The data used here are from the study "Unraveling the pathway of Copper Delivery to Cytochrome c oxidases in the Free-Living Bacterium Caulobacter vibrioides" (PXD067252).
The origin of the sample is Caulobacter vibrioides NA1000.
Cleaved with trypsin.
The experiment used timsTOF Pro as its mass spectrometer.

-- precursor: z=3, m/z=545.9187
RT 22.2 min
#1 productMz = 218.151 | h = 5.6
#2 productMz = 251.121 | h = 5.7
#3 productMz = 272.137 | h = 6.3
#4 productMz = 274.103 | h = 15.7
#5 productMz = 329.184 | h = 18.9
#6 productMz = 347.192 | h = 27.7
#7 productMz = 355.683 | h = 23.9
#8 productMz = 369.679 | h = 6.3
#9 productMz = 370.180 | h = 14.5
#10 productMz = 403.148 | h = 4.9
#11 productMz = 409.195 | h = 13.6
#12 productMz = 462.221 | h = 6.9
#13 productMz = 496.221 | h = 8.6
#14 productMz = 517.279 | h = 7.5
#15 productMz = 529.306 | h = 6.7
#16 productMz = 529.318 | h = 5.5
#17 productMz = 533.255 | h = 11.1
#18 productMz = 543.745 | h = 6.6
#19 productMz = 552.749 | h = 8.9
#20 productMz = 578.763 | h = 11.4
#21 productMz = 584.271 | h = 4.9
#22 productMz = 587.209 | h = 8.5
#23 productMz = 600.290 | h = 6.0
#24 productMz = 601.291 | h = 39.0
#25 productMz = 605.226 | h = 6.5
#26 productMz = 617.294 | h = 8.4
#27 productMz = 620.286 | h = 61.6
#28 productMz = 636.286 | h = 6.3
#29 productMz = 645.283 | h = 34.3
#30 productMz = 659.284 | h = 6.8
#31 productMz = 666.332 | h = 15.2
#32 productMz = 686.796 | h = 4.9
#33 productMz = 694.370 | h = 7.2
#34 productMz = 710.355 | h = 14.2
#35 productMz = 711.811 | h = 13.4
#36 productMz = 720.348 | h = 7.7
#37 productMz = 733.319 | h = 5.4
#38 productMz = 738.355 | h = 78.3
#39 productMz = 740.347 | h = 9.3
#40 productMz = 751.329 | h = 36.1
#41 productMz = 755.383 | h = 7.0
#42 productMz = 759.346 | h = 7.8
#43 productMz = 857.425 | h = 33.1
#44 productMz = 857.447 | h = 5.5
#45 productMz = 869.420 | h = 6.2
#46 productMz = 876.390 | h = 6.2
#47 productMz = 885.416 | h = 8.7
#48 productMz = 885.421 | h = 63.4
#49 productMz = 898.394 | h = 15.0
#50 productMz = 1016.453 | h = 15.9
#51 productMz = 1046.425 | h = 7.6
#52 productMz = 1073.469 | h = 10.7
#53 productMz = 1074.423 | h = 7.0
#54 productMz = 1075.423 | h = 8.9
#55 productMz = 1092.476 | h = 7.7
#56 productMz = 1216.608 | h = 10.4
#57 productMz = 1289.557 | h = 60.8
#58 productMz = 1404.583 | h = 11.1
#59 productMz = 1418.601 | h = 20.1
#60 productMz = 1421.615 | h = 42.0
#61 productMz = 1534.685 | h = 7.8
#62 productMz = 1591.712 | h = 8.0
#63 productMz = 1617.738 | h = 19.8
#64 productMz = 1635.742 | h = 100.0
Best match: TLDRDHFMSADEAK
Probability: 99%
Not ruled out: nothing close
Molecular formula: C68H106N20O25S
Precursor mass error: -1.0 ppm
Backbone bonds with an ion: 10 of 13
From protein: ATP-dependent Clp protease proteolytic subunit (clpP, B8GX16)
Species: Caulobacter vibrioides
Fragment annotation:
#1 productMz = 218.151 | h = 5.6 | ann = y2
#2 productMz = 251.121 | h = 5.7 | ann = unassigned
#3 productMz = 272.137 | h = 6.3 | ann = internal-DR
#4 productMz = 274.103 | h = 15.7 | ann = internal-SAD
#5 productMz = 329.184 | h = 18.9 | ann = y3-H2O
#6 productMz = 347.192 | h = 27.7 | ann = y3
#7 productMz = 355.683 | h = 23.9 | ann = unassigned
#8 productMz = 369.679 | h = 6.3 | ann = b6^2+
#9 productMz = 370.180 | h = 14.5 | ann = unassigned
#10 productMz = 403.148 | h = 4.9 | ann = internal-SADE
#11 productMz = 409.195 | h = 13.6 | ann = internal-RDH
#12 productMz = 462.221 | h = 6.9 | ann = y4
#13 productMz = 496.221 | h = 8.6 | ann = unassigned
#14 productMz = 517.279 | h = 7.5 | ann = unassigned
#15 productMz = 529.306 | h = 6.7 | ann = unassigned
#16 productMz = 529.318 | h = 5.5 | ann = unassigned
#17 productMz = 533.255 | h = 11.1 | ann = y5
#18 productMz = 543.745 | h = 6.6 | ann = b9-NH3^2+
#19 productMz = 552.749 | h = 8.9 | ann = unassigned
#20 productMz = 578.763 | h = 11.4 | ann = b10-H2O^2+
#21 productMz = 584.271 | h = 4.9 | ann = b5-NH3
#22 productMz = 587.209 | h = 8.5 | ann = unassigned
#23 productMz = 600.290 | h = 6.0 | ann = unassigned
#24 productMz = 601.291 | h = 39.0 | ann = b5
#25 productMz = 605.226 | h = 6.5 | ann = unassigned
#26 productMz = 617.294 | h = 8.4 | ann = unassigned
#27 productMz = 620.286 | h = 61.6 | ann = y6
#28 productMz = 636.286 | h = 6.3 | ann = b11-H2O^2+
#29 productMz = 645.283 | h = 34.3 | ann = b11^2+
#30 productMz = 659.284 | h = 6.8 | ann = unassigned
#31 productMz = 666.332 | h = 15.2 | ann = unassigned
#32 productMz = 686.796 | h = 4.9 | ann = unassigned
#33 productMz = 694.370 | h = 7.2 | ann = unassigned
#34 productMz = 710.355 | h = 14.2 | ann = a6
#35 productMz = 711.811 | h = 13.4 | ann = unassigned
#36 productMz = 720.348 | h = 7.7 | ann = b6-H2O
#37 productMz = 733.319 | h = 5.4 | ann = y7-H2O
#38 productMz = 738.355 | h = 78.3 | ann = b6
#39 productMz = 740.347 | h = 9.3 | ann = unassigned
#40 productMz = 751.329 | h = 36.1 | ann = y7
#41 productMz = 755.383 | h = 7.0 | ann = unassigned
#42 productMz = 759.346 | h = 7.8 | ann = y13-NH3^2+
#43 productMz = 857.425 | h = 33.1 | ann = a7
#44 productMz = 857.447 | h = 5.5 | ann = unassigned
#45 productMz = 869.420 | h = 6.2 | ann = unassigned
#46 productMz = 876.390 | h = 6.2 | ann = unassigned
#47 productMz = 885.416 | h = 8.7 | ann = unassigned
#48 productMz = 885.421 | h = 63.4 | ann = b7
#49 productMz = 898.394 | h = 15.0 | ann = y8
#50 productMz = 1016.453 | h = 15.9 | ann = b8
#51 productMz = 1046.425 | h = 7.6 | ann = unassigned
#52 productMz = 1073.469 | h = 10.7 | ann = unassigned
#53 productMz = 1074.423 | h = 7.0 | ann = unassigned
#54 productMz = 1075.423 | h = 8.9 | ann = unassigned
#55 productMz = 1092.476 | h = 7.7 | ann = unassigned
#56 productMz = 1216.608 | h = 10.4 | ann = unassigned
#57 productMz = 1289.557 | h = 60.8 | ann = b11
#58 productMz = 1404.583 | h = 11.1 | ann = y12-NH3
#59 productMz = 1418.601 | h = 20.1 | ann = b12
#60 productMz = 1421.615 | h = 42.0 | ann = y12
#61 productMz = 1534.685 | h = 7.8 | ann = y13
#62 productMz = 1591.712 | h = 8.0 | ann = unassigned
#63 productMz = 1617.738 | h = 19.8 | ann = unassigned
#64 productMz = 1635.742 | h = 100.0 | ann = precursor